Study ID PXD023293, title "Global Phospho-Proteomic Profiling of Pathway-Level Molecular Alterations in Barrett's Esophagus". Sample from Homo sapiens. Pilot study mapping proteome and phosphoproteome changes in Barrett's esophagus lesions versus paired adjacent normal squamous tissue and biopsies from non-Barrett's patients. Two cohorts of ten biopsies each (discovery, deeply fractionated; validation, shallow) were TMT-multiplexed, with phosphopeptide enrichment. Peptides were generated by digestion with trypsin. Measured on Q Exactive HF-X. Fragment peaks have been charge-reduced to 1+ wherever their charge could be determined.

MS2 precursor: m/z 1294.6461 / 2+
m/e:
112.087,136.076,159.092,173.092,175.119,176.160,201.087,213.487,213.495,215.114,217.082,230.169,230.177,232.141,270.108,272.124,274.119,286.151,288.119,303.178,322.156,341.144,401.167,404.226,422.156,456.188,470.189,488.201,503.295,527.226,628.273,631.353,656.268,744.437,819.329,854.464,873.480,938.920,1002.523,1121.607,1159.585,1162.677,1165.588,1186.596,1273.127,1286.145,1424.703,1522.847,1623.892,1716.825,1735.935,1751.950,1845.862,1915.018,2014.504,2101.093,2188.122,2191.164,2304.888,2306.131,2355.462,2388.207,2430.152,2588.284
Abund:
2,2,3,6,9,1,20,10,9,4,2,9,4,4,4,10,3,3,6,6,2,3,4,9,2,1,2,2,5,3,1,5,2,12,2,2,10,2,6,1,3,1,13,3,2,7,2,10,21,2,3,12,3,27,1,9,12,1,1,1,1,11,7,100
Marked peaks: p = 2588.284, y14 = 1915.018, y12 = 1623.892, b2 = 201.087, y10 = 1165.588, y13 = 1751.950, y7 = 744.437, y16 = 2188.122, y18 = 2388.207, y8 = 873.480, y11 = 1522.847, b3 = 272.124, y4 = 404.226, whole tag = 230.169, y15 = 2101.093, y1 = 175.119, p-NH3^2 = 1286.145, internal AES = 288.119, y3 = 303.178, y9 = 1002.523, a2 = 173.092, y5 = 503.295, y6 = 631.353, b4 = 401.167, y2 = 232.141, internal AES-H2O = 270.108, y2-NH3 = 215.114, internal SW = 274.119, imm W = 159.092, y3-NH3 = 286.151, b6-H2O = 656.268, imm R-NH3 = 112.087, internal ES = 217.082, internal YEE = 422.156, b5-H2O = 470.189, b5 = 488.201, imm Y = 136.076, b7-H2O = 819.329
Call: AEAESWYQTK(tmt)YEELQVTAGR
Conf.: 99%
Modified residues: a TMT 6/10/11-plex tag on K10; Molecular formula: C112[13C]4H175N28[15N]O38; Precursor error: +0.7 ppm; Intensity explained: 84%; Bonds covered: 18 of 19; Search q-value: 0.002; Observed mass: 2587.278 Da; Residues the ladder does not order: A1-E2